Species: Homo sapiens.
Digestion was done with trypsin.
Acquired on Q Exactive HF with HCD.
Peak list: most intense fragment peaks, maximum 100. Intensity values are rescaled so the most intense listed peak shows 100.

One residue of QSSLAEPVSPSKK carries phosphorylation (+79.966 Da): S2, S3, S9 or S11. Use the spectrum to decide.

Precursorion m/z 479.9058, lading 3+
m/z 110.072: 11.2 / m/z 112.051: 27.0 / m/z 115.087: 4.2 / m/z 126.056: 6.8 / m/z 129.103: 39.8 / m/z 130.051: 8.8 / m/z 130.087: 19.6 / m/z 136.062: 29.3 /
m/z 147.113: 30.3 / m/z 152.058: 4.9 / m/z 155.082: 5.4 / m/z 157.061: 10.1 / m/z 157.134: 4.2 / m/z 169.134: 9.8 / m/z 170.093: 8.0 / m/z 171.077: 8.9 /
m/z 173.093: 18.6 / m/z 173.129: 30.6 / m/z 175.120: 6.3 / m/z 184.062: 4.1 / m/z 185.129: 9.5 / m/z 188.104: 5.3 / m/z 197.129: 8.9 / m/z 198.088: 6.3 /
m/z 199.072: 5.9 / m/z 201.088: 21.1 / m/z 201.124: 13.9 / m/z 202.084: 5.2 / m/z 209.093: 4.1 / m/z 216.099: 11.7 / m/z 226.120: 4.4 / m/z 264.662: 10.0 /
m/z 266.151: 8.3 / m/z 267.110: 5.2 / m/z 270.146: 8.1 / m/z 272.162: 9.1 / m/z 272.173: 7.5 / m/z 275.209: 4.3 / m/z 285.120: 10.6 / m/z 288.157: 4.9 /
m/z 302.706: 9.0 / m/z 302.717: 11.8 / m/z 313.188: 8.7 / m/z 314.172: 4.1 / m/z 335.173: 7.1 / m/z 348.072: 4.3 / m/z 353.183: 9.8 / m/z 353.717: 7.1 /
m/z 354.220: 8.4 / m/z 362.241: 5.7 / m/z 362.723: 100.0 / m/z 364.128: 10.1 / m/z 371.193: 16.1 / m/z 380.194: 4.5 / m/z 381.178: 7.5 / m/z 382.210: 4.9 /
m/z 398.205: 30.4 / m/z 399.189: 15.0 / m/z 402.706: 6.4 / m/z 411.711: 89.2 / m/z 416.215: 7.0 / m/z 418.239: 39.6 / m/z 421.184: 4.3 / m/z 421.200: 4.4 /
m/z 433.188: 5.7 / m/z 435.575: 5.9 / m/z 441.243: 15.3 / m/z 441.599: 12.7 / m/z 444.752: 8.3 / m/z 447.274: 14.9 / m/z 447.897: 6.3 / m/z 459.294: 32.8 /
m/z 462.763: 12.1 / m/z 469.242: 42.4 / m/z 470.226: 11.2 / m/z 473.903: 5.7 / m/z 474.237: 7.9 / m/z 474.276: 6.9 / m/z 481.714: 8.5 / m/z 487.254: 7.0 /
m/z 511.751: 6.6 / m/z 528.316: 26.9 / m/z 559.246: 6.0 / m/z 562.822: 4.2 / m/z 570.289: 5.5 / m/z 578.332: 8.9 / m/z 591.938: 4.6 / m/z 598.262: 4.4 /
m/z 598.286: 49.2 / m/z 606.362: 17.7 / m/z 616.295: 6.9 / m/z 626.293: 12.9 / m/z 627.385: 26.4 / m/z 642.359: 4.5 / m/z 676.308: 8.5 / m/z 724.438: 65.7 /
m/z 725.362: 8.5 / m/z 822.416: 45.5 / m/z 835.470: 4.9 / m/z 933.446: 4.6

Checked against y3+ at 362.241 and y4+ at 459.294: S9 fits, no fit for S11. The evidence from y7++ at 411.711, y5+ at 626.293 and y7+ at 822.416 fits S9 and not S3. The modification must be on S9, not on S2, to fit y7++ at 411.711, y5+ at 626.293 and y7+ at 822.416. It sits on S9: QSSLAEPVS(+79.97)PSKK.

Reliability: confident, 99%
Matched peaks:
  147.11 y1+
  275.21 y2+
  362.24 y3+
  459.29 y4+
  626.29 y5+
  725.36 y6+
  822.42 y7+
  411.71 y7++
  511.75 y9++
  216.10 b2+
  416.22 b4+
  487.25 b5+
  616.30 b6+
  129.10 y1-H2O+
  130.09 y1-NH3+
  528.32 y5-H3PO4+
  264.66 y5-H3PO4++
  627.39 y6-H3PO4+
  724.44 y7-H3PO4+
  362.72 y7-H3PO4++
  402.71 y7-H2O++
  933.45 y8-H2O+
  462.76 y9-H3PO4++
  562.82 y11-H3PO4++
  198.09 b2-H2O+
  199.07 b2-NH3+
  285.12 b3-H2O+
  398.21 b4-H2O+
  399.19 b4-NH3+
  469.24 b5-H2O+
  470.23 b5-NH3+
  598.29 b6-H2O+
  188.10 a2+
  473.90 prec-H2O+++
  157.13 int(LA-CO)
  169.13 int(PV-CO)
  173.09 int(AE-CO)
  173.13 int(SL-CO)
  185.13 int(LA)
  197.13 int(PV)
  201.09 int(AE)
  201.12 int(SL)
  270.15 int(SSL-H2O)
  272.16 int(SLA)
  288.16 int(SSL)
  313.19 int(PSK)
  314.17 int(LAE)
  364.13 int(PVS(+79.97))
  676.31 int(PVS(+79.97)PSK)
  474.24 prec-H2O+++ isotope